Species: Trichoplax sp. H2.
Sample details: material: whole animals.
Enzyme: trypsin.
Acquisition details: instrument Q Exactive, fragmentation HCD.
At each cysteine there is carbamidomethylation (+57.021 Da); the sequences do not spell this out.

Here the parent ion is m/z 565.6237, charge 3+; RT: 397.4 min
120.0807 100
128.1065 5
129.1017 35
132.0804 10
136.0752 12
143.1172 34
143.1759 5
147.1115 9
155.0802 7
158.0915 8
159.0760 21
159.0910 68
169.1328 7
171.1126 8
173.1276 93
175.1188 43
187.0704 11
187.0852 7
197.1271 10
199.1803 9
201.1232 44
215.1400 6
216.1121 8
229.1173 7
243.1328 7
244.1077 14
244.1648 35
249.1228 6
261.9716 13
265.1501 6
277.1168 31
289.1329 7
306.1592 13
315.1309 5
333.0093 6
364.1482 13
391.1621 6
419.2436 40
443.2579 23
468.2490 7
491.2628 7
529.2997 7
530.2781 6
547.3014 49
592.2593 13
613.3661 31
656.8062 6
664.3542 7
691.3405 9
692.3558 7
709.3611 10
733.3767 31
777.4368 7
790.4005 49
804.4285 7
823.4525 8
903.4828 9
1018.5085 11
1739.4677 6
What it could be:
#1 TVFESLDIGWQLMR [confident]
Formula: C77H119N19O22S | Theoretical neutral mass: 1693.8498 Da | Precursor mass error: -0.3 ppm | Intensity explained: 64% | Bond coverage: 9 of 13 | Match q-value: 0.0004 | Observed mass: 1693.849 Da | Order not shown by the fragments: T1-V2, F3-L6
Peak labels: y1 = 175.1188 | y2 = 306.1592 | y3 = 419.2436 | y4 = 547.3014 | y5 = 733.3767 | y6 = 790.4005 | y7 = 903.4828 | y8 = 1018.5085 | b2 = 201.1232 | y1-NH3 = 158.0915 | y2-NH3 = 289.1329 | y4-NH3 = 530.2781 | a2 = 173.1276 | IG-CO internal = 143.1172 | IG internal = 171.1126 | GW-CO internal = 216.1121 | LD internal = 229.1173 | GW internal = 244.1077 | FE-CO internal = 249.1228 | FE internal = 277.1168 | FES internal = 364.1482 | Imm-F = 120.0807 | Imm-W = 159.0910